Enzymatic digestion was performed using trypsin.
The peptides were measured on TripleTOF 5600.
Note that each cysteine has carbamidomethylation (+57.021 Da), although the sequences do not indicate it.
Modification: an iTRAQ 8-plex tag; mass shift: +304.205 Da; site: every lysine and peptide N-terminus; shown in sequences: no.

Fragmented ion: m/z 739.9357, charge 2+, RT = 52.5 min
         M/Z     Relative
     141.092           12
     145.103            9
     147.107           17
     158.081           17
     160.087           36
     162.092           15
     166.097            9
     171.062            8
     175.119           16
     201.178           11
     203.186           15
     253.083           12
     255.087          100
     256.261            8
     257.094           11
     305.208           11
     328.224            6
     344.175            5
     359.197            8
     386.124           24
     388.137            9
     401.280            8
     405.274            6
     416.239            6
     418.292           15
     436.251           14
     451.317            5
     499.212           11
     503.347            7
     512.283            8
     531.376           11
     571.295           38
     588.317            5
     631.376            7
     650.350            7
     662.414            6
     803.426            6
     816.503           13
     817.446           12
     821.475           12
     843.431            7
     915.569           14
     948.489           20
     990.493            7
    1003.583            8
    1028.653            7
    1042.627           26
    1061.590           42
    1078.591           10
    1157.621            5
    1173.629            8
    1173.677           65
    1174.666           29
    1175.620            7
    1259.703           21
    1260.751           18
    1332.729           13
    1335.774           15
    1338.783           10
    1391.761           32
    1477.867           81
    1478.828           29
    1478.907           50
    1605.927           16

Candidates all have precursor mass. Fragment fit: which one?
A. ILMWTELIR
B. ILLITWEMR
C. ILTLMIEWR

Candidate A, ILMWTELIR.

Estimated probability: 0.99
Marked peaks:
  175.119 y(1)
  305.208 intact tag
  401.280 y(3)
  418.292 b(1)
  531.376 b(2)
  631.376 y(5)
  662.414 b(3)
  817.446 y(6)
  948.489 y(7)
  1061.590 y(8)
  1078.591 b(6)
  1173.677 b(7)-H2O